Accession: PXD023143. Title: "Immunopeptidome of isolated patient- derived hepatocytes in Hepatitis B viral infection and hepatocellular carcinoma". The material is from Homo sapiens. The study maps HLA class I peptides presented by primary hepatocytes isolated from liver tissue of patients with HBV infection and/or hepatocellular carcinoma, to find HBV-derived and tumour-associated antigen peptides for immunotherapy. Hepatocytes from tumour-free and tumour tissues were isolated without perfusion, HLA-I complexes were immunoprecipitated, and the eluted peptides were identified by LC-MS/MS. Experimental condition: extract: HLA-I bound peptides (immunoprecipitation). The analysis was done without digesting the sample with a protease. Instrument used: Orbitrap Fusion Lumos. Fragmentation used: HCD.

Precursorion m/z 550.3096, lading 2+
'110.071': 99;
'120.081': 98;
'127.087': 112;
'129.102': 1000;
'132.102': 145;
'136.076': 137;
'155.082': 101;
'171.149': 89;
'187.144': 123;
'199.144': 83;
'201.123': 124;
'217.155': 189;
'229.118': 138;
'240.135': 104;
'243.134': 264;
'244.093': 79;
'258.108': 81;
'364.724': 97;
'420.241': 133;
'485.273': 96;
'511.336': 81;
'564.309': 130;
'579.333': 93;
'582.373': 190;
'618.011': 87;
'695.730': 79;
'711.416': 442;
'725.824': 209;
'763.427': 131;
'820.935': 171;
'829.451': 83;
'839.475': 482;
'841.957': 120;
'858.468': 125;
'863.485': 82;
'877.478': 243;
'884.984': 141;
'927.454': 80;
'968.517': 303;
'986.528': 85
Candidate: IQRIAEQEL (prob. 99%)
Formula: C47H82N14O16
Theoretical neutral mass: 1098.6033 Da
Error: +1.2 ppm
Intensity explained: 34%
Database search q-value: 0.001
Order taken from the database: R3-I4
Fragment annotation:
* 839.475 = b7
* 711.416 = b6
* 968.517 = b8
* 243.134 = y2-H2O
* 582.373 = b5
* 132.102 = y1
* 420.241 = b7++
* 858.468 = y7
* 986.528 = y8
* 511.336 = b4